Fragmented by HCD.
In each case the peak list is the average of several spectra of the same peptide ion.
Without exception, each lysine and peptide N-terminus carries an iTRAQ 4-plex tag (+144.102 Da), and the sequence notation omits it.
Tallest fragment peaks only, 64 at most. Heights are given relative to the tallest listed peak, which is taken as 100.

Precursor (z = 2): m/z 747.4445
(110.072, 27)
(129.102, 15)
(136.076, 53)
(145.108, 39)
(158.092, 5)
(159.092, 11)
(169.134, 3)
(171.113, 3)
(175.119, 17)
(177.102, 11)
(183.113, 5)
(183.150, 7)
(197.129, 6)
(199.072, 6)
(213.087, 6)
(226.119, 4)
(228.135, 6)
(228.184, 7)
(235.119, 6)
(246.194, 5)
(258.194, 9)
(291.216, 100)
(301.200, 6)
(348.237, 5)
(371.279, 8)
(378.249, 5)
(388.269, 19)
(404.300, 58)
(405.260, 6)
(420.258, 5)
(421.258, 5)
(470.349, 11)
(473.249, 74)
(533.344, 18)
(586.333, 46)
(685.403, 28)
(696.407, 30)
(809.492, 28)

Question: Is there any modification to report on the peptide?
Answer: Nope.

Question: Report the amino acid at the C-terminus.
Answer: Lysine, written K.

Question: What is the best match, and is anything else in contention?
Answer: NVDLVLYELK (99%)

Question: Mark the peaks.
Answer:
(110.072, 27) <n/a>
(129.102, 15) <n/a>
(136.076, 53) <immonium Y>
(145.108, 39) <intact tag>
(158.092, 5) <n/a>
(159.092, 11) <n/a>
(169.134, 3) <n/a>
(171.113, 3) <n/a>
(175.119, 17) <n/a>
(177.102, 11) <n/a>
(183.113, 5) <n/a>
(183.150, 7) <n/a>
(197.129, 6) <n/a>
(199.072, 6) <n/a>
(213.087, 6) <n/a>
(226.119, 4) <n/a>
(228.135, 6) <n/a>
(228.184, 7) <n/a>
(235.119, 6) <n/a>
(246.194, 5) <n/a>
(258.194, 9) <n/a>
(291.216, 100) <y(1)>
(301.200, 6) <n/a>
(348.237, 5) <n/a>
(371.279, 8) <n/a>
(378.249, 5) <n/a>
(388.269, 19) <n/a>
(404.300, 58) <y(2)>
(405.260, 6) <n/a>
(420.258, 5) <n/a>
(421.258, 5) <n/a>
(470.349, 11) <n/a>
(473.249, 74) <b(3)>
(533.344, 18) <y(3)>
(586.333, 46) <b(4)>
(685.403, 28) <b(5)>
(696.407, 30) <y(4)>
(809.492, 28) <y(5)>